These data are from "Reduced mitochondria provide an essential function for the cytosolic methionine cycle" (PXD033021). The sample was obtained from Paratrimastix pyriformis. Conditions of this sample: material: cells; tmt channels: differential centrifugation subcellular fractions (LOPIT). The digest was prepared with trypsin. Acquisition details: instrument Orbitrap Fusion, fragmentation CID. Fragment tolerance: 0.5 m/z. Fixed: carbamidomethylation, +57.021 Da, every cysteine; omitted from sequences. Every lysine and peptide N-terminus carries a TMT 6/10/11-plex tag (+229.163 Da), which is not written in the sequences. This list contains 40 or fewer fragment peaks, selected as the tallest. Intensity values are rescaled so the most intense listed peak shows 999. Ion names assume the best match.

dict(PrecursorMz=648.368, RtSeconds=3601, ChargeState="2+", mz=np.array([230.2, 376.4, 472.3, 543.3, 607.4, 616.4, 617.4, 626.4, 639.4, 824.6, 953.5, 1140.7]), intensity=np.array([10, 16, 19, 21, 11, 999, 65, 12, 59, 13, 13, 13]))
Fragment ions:
376.4  y1
953.5  y6
472.3  b2
543.3  b3
639.4  precursor-H2O 2+
Likeliest peptide: LEAM[Oxidation]TEK (probable)
Monoisotopic mass: 1294.7208 Da
Bond coverage: 4 of 6
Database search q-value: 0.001
Taxon: Paratrimastix pyriformis
Measured neutral mass: 1294.721 Da